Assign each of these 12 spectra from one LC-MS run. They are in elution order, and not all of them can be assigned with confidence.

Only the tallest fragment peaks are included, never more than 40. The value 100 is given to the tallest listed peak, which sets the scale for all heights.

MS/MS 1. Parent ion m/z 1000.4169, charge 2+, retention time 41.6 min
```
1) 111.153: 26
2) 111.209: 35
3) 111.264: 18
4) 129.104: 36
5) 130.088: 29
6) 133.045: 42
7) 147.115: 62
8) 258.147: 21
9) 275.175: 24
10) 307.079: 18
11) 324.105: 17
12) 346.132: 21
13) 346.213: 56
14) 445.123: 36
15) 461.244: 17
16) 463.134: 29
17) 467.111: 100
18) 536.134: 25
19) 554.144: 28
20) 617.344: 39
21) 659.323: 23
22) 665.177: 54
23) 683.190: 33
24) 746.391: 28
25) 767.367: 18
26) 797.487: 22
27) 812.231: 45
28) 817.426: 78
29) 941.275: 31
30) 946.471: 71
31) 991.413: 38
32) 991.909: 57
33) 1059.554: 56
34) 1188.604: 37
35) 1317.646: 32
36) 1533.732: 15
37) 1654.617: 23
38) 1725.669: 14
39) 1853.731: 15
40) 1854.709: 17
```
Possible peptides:
- C[Pyro-carbamidomethyl]YC[Carbamidomethyl]SEEELEAERDAQK (moderate, 75%)
Explained peaks: 467.111 b3, 817.426 y7, 946.471 y8, 147.115 y1, 991.909 precursor-NH3 2+, 1059.554 y9, 346.213 y3, 665.177 b5-H2O, 812.231 b6, 133.045 immonium C(cam), 617.344 y5, 991.413 precursor-H2O 2+, 1188.604 y10, 129.104 y1-H2O, 683.190 b5, 1317.646 y11, 941.275 b7, 130.088 y1-NH3, 554.144 b4, 746.391 y6, 536.134 b4-H2O, 275.175 y2, 1654.617 b13, 659.323 y11 2+, 258.147 y2-NH3, 767.367 y13 2+, 307.079 b2, 324.105 int YC[Carbamidomethyl], 461.244 y4, 1853.731 b15, 1533.732 y13, 1725.669 b14

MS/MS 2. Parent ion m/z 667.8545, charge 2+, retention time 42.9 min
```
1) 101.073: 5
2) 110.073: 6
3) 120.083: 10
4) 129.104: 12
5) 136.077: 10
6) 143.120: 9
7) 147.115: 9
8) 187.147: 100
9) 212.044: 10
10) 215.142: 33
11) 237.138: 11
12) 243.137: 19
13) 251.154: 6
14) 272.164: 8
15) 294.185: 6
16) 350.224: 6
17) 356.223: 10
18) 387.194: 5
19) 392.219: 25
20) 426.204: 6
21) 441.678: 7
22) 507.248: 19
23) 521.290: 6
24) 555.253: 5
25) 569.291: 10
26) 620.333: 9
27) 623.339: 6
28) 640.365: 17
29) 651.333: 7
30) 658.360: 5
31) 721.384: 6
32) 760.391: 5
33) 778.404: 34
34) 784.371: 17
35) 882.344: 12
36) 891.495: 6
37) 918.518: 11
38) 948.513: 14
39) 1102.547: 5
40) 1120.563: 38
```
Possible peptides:
- TLGDGLGTLN[Deamidated]SGTK (very high, 99%)
Formula: C55H95N15O23
From protein: YhgE/Pip domain-containing protein (RAK27_01965, A0AAW9K0X0)
Explained peaks: 187.147 a2, 1120.563 y12, 778.404 y8, 215.142 b2, 392.219 y4, 507.248 y5, 948.513 y10, 129.104 y1-H2O, 147.115 y1, 620.333 y6, 272.164 b3, 426.204 b5-H2O, 721.384 y7, 891.495 y9, 387.194 b4, 1102.547 y12-H2O, 760.391 y8-H2O

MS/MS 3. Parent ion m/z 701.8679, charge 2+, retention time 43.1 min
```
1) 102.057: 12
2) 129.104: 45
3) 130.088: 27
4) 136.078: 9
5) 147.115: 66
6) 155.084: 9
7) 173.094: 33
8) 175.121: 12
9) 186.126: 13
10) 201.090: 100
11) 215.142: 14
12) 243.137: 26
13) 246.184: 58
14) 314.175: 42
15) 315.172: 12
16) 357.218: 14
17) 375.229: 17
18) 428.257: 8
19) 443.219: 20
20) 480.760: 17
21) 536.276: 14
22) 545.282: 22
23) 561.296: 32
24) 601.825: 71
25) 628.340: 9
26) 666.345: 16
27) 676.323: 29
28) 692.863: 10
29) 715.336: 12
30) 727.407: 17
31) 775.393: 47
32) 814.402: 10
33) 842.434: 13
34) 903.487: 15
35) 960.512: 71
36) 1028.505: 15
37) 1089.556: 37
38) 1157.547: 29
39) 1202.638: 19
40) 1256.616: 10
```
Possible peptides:
- AELEGKVDADEVK (very high, 99%)
Formula: C59H99N15O24
From protein: Chaperone protein DnaK (dnaK, A0AAW9JWT8)
Explained peaks: 201.090 b2, 960.512 y9, 601.825 y11 2+, 147.115 y1, 246.184 y2, 775.393 y7, 129.104 y1-H2O, 314.175 b3, 1089.556 y10, 173.094 a2, 561.296 y5, 676.323 y6, 1157.547 b11, 130.088 y1-NH3, 243.137 int EL, 545.282 y10 2+, 443.219 b4, 1202.638 y11, 480.760 y9 2+, 727.407 b7, 375.229 y3, 666.345 y12 2+, 1028.505 b10, 903.487 y8, 215.142 int EL-CO, 536.276 y10-H2O 2+, 357.218 y3-H2O, 842.434 b8, 186.126 int GK, 315.172 int EGK, 102.057 immonium E, 1256.616 b12, 692.863 precursor-H2O 2+, 628.340 b6, 428.257 int LEGK

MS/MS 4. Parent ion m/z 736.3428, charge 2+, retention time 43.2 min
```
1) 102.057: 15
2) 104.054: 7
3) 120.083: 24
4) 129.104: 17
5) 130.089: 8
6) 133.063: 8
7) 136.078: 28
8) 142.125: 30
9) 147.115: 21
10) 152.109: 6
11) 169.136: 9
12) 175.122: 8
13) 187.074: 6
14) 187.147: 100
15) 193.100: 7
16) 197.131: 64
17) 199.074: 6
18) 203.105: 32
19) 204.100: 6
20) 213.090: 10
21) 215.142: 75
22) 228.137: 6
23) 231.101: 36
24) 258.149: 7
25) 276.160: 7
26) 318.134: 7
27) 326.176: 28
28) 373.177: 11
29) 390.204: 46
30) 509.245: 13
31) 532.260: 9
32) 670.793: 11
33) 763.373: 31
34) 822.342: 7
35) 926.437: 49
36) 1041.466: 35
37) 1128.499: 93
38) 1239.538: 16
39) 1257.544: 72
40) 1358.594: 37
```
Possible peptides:
- ITESDYN[Ammonia-loss]YINEK (moderate, 70%)
Explained peaks: 187.147 a2, 1128.499 y9, 215.142 b2, 1257.544 y10, 197.131 b2-H2O, 926.437 y7, 390.204 y3, 1358.594 y11, 231.101 int TE, 1041.466 y8, 203.105 int TE-CO, 763.373 y6, 136.078 immonium Y, 326.176 b3-H2O, 147.115 y1, 129.104 y1-H2O, 1239.538 y10-H2O, 102.057 immonium E, 373.177 y3-NH3, 670.793 y11-H2O 2+, 213.090 int TE-H2O, 130.089 y1-NH3, 276.160 y2, 318.134 int TES, 258.149 y2-H2O, 228.137 int IN

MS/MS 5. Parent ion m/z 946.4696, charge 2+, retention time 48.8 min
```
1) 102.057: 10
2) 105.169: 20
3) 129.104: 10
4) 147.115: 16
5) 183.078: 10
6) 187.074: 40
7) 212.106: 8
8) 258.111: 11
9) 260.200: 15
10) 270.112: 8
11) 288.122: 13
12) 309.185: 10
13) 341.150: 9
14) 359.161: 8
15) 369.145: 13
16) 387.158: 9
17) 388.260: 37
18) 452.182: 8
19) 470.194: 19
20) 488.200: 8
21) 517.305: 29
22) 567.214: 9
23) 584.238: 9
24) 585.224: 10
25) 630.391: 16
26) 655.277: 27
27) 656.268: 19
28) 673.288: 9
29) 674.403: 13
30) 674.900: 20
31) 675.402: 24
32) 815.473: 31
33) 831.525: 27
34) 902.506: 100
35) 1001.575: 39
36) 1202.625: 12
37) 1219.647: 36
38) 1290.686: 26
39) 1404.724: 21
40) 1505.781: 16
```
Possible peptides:
- EAGETNAW[Dioxidation]VSGQIEGALK (high, 90%)
Formula: C80H126N22O31
From protein: Triosephosphate isomerase (tpiA, A0AAW9K5N2)
Explained peaks: 902.506 y9, 187.074 int GE, 1001.575 y10, 388.260 y4, 1219.647 y11, 815.473 y8, 517.305 y5, 655.277 b7-H2O, 1290.686 y12, 1404.724 y13, 470.194 b5-H2O, 630.391 y6, 1505.781 y14, 147.115 y1, 260.200 y2, 369.145 b4-H2O, 288.122 int GET, 1202.625 y11-NH3, 258.111 b3, 102.057 a1, 183.078 b2-H2O, 129.104 y1-H2O, 585.224 b6-NH3, 387.158 b4, 673.288 b7, 584.238 b6-H2O, 270.112 int GET-H2O, 488.200 b5, 359.161 a4

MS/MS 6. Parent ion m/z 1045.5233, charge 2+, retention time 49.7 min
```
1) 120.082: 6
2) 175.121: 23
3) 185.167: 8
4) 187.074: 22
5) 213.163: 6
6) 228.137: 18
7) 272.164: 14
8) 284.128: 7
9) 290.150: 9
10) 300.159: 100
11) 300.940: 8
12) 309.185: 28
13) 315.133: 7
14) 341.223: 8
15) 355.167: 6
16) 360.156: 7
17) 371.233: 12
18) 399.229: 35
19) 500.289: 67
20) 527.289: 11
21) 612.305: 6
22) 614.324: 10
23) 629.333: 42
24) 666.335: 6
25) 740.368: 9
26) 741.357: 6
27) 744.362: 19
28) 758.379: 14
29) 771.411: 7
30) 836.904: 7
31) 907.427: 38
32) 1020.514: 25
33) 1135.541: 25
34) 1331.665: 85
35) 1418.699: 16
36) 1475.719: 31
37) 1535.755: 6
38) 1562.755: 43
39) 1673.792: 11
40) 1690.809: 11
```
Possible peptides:
- GEIVQSGSPVDIYDEPIDR via the M+1 peak (very high, 99%)
Formula: C90H141N23O34
From protein: Spermidine/putrescine import ATP-binding protein PotA (potA, A0AAW9JMG4)
Explained peaks: 300.159 b3, 1331.665 y11, 500.289 y4, 1562.755 y14, 629.333 y5, 907.427 y7, 399.229 b4, 1475.719 y13, 1135.541 y9, 1020.514 y8, 175.121 y1, 187.074 b2, 744.362 y6, 228.137 int VQ, 1418.699 y12, 758.379 b8, 272.164 a3, 371.233 a4, 1690.809 y15, 1673.792 y15-NH3, 527.289 b5, 614.324 b6, 290.150 y2, 740.368 b8-H2O, 341.223 int IVQ, 185.167 int IV-CO, 836.904 y15-H2O 2+, 360.156 int QSGS, 612.305 y5-NH3, 213.163 int IV, 666.335 y11 2+, 741.357 b8-NH3

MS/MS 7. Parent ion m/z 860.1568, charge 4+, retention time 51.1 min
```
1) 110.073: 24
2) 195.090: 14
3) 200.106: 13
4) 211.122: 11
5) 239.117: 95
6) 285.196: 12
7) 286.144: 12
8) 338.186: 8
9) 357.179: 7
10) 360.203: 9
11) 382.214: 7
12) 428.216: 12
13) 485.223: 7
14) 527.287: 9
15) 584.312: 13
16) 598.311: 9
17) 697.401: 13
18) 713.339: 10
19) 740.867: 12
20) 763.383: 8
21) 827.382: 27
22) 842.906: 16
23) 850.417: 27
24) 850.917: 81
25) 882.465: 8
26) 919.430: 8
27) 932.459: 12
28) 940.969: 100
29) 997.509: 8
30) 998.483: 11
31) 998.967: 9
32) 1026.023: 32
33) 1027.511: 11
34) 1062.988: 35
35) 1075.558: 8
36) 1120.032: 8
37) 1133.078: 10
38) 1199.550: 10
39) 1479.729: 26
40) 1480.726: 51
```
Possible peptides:
- LGEFSHSMLNHVQNQDTGEIGDSLNDLM[Oxidation]YR via the M+1 peak (high, 90%)
Formula: C144H222N42O52S2
From protein: Toxic anion resistance protein (RAK27_16020, A0AAW9JZT9)
Explained peaks: 1480.726 b13, 1062.988 b19 2+, 827.382 y6, 110.073 immonium H, 286.144 int IGD, 740.867 b13 2+, 1027.511 y8, 1199.550 y10, 713.339 y5, 598.311 y4, 919.430 b16 2+, 338.186 y2, 763.383 y6-CH4SO, 485.223 y3, 357.179 int GEIG

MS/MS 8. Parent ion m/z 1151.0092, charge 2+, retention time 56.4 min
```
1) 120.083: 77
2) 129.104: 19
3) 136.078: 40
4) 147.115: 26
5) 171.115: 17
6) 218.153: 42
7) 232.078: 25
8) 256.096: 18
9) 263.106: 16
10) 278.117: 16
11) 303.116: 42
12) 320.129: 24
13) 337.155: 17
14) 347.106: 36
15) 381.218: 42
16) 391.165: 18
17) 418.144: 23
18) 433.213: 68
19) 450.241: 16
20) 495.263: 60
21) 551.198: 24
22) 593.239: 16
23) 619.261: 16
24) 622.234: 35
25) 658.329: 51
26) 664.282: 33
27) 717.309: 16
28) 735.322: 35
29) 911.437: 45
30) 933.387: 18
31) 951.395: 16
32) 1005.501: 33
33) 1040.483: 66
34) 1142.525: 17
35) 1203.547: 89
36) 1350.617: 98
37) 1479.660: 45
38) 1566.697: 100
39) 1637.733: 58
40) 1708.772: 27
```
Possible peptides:
- LGFDC[Carbamidomethyl]AASEFYEN[Ammonia-loss]GVYNYAK (moderate, 70%)
Explained peaks: 1566.697 y13, 1350.617 y11, 1203.547 y10, 120.083 immonium F, 433.213 b4, 1040.483 y9, 495.263 y4, 1637.733 y14, 658.329 y5, 1479.660 y12, 911.437 y8, 381.218 y3, 303.116 int C[Carbamidomethyl]AA, 218.153 y2, 136.078 immonium Y, 347.106 int DC[Carbamidomethyl]A, 735.322 b7, 664.282 b6, 1708.772 y15, 147.115 y1, 232.078 int C[Carbamidomethyl]A, 320.129 int GFD, 418.144 int DC[Carbamidomethyl]AA, 129.104 y1-H2O, 933.387 b9-H2O, 171.115 b2, 717.309 b7-H2O, 951.395 b9, 278.117 int YN, 263.106 int FD

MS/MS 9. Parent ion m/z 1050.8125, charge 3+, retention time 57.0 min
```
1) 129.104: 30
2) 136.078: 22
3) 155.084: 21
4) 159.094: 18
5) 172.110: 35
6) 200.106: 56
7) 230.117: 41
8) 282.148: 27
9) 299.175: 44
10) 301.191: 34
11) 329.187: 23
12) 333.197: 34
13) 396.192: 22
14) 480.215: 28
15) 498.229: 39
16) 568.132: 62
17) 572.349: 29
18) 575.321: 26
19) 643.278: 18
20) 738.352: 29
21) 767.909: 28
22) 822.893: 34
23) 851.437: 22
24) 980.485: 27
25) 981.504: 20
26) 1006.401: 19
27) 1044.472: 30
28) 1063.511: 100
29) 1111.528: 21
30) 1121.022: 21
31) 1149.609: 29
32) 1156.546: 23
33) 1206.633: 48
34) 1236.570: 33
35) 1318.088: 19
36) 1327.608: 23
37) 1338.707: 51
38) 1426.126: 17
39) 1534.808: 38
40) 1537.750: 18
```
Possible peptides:
- QAVDTYC[Carbamidomethyl]ADPDNYVFKQEWEDELWK via the M+1 peak (high, 90%)
Formula: C142H197N33O47S
From protein: U32 family peptidase (RAK27_03605, A0AAW9JZH7)
Explained peaks: 1063.511 y16 2+, 200.106 b2, 299.175 b3, 498.229 b5-NH3, 172.110 a2, 333.197 y2, 1236.570 y19 2+, 129.104 y1-H2O, 1044.472 precursor-H2O 3+, 282.148 b3-NH3, 575.321 y4, 1156.546 y18 2+, 136.078 immonium Y, 396.192 b4-H2O, 1121.022 y17 2+, 1006.401 b9-H2O, 1318.088 y20 2+, 1537.750 y11, 159.094 immonium W, 1426.126 y22 2+

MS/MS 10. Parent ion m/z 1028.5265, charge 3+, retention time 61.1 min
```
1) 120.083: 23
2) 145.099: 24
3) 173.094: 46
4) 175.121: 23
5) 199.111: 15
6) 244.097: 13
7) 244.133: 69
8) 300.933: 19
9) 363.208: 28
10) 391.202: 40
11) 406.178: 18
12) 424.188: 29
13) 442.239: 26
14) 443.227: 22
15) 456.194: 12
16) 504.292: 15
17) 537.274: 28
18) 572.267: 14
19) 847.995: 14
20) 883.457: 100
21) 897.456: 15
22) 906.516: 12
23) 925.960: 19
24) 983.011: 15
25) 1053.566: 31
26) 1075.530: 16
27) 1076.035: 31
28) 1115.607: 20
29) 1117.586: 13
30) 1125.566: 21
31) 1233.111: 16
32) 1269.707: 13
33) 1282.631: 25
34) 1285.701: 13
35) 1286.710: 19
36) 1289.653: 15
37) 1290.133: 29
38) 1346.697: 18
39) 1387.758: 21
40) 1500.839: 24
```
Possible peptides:
- TAAFINSQVGEIGPWDINDGLPTLEMHR via the M+2 peak (low, 55%)
- TAAFINSQ[Deamidated]VGEIGPWDINDGLPTLEMHR via the M+1 peak (very low, 30%)
- TAAFIN[Deamidated]SQVGEIGPWDINDGLPTLEMHR via the M+1 peak (very low, 5%)
A deamidated peptide is hard to tell from a heavier isotope of the unmodified one.
From protein: MupG family TIM beta-alpha barrel fold protein (RAK27_10210, A0AAW9JZI7)
Explained peaks, assuming the first: 883.457 y7, 244.133 b3, 173.094 b2, 391.202 b4, 1053.566 y9, 1076.035 y19 2+ 13C, 363.208 a4, 1282.631 y11, 145.099 a2, 175.121 y1, 120.083 immonium F, 443.227 y3, 925.960 y16 2+, 1075.530 y19 2+, 504.292 b5, 897.456 y15 2+, 199.111 int PT, 572.267 y4, 456.194 int GPWD

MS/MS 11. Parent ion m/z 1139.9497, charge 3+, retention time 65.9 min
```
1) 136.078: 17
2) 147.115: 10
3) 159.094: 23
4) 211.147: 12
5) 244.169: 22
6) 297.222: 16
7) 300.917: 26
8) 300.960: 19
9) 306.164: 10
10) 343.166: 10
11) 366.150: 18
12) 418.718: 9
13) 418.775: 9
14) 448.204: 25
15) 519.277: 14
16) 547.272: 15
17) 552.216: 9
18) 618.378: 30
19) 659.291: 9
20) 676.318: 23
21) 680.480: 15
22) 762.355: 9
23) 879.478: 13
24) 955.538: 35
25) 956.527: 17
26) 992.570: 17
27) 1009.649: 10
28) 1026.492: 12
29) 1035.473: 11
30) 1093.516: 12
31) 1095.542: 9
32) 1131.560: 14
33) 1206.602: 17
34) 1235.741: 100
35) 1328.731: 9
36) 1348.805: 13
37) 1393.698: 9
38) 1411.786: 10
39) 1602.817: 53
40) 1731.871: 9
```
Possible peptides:
- YW[Oxidation]GEPIPVIHWEDGTTTALPESELPLLLPK (low, 40%)
Explained peaks: 1235.741 y11, 618.378 y11 2+, 159.094 immonium W, 244.169 y2, 366.150 b2, 136.078 immonium Y, 680.480 y6, 1131.560 b20-H2O 2+, 1026.492 b18-H2O 2+, 211.147 int PI, 147.115 y1, 1009.649 y9, 1328.731 y24 2+, 762.355 b6, 552.216 b4

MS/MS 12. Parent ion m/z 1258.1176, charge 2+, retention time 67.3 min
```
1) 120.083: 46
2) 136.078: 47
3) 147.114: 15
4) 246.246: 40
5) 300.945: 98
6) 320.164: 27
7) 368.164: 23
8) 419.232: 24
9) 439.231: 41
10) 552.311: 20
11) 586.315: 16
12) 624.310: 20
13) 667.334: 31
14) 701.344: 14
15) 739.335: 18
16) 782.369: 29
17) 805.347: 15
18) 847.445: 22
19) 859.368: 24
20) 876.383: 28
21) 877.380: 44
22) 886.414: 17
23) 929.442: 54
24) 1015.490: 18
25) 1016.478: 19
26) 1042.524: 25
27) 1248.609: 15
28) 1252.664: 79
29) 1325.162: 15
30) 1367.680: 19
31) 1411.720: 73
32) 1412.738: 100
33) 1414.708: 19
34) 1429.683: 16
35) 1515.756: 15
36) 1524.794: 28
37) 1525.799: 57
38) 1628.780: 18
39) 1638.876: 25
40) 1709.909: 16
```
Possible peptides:
- VGYFFSGQNFDPLLFDDLYEK via the M+1 peak (very high, 99%)
Formula: C121H164N24O35
From protein: Helix-turn-helix transcriptional regulator (RAK27_04895, A0AAW9JWW1)
Explained peaks: 1252.664 y10, 929.442 y7, 136.078 immonium Y, 120.083 immonium F, 439.231 y3, 667.334 y5, 782.369 y6, 320.164 b3, 1042.524 y8, 368.164 int GYF, 552.311 y4, 1367.680 y11, 1015.490 y17-H2O 2+, 1628.780 y13, 886.414 b8, 1248.609 precursor-H2O 2+, 147.114 y1, 701.344 b6

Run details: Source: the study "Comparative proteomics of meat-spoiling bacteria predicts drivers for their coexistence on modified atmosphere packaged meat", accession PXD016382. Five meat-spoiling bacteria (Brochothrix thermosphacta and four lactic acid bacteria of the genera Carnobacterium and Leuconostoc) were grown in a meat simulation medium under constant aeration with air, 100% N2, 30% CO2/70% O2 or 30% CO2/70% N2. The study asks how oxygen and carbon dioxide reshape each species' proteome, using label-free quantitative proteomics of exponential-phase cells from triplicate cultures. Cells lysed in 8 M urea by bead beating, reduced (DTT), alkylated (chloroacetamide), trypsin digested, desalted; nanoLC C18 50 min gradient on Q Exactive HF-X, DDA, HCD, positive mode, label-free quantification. Sample details: material: bacterial cells; medium: meat simulation medium; time: exponential growth phase. Proteins were subjected to digestion with trypsin. These are HCD spectra acquired on Q Exactive HF-X.